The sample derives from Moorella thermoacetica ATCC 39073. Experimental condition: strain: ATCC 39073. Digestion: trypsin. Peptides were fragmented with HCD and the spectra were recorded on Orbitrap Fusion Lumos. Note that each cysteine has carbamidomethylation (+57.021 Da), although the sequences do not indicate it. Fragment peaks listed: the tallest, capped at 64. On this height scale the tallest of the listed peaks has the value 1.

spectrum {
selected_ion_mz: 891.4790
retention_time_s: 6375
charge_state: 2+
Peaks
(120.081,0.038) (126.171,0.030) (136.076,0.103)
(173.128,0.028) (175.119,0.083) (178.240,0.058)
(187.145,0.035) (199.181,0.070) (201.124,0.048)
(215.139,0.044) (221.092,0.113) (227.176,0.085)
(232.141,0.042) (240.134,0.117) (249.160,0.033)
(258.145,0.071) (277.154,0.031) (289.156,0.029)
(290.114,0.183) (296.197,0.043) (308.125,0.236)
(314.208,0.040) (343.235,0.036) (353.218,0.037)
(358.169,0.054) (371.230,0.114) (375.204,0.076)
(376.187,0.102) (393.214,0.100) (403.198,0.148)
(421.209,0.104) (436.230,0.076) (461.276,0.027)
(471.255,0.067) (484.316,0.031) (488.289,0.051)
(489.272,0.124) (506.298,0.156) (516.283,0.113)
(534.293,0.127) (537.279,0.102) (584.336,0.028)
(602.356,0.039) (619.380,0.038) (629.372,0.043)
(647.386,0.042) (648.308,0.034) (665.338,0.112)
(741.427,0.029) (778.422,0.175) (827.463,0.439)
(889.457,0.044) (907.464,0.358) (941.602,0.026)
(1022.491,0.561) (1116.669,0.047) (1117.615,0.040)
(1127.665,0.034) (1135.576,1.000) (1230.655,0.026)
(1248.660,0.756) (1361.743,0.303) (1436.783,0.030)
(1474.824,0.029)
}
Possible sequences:
1. YGSLLIIDEIQTGFGR	0.50
2. YGSLLILDEIQTGFGR	0.50
Neutral mass: 1780.943 Da
Ions assigned, taking the likeliest candidate:
* 120.08 = imm(F)
* 136.08 = imm(Y)
* 173.13 = internal SL-CO
* 175.12 = y1
* 199.18 = internal LL-CO
* 201.12 = internal SL
* 221.09 = b2
* 227.18 = internal LL
* 232.14 = y2
* 240.13 = internal GSL-H2O
* 258.15 = internal GSL
* 290.11 = b3-H2O
* 296.20 = internal SLL-H2O
* 308.13 = b3
* 314.21 = internal SLL
* 371.23 = internal GSLL
* 393.21 = a4
* 403.20 = b4-H2O
* 421.21 = b4
* 436.23 = y4
* 506.30 = a5
* 516.28 = b5-H2O
* 534.29 = b5
* 537.28 = y5
* 629.37 = b6-H2O
* 648.31 = y6-NH3
* 665.34 = y6
* 778.42 = y7
* 889.46 = y8-H2O
* 907.46 = y8
* 1022.49 = y9
* 1117.62 = b10
* 1135.58 = y10
* 1230.66 = y11-H2O
* 1248.66 = y11
* 1361.74 = y12
* 1474.82 = y13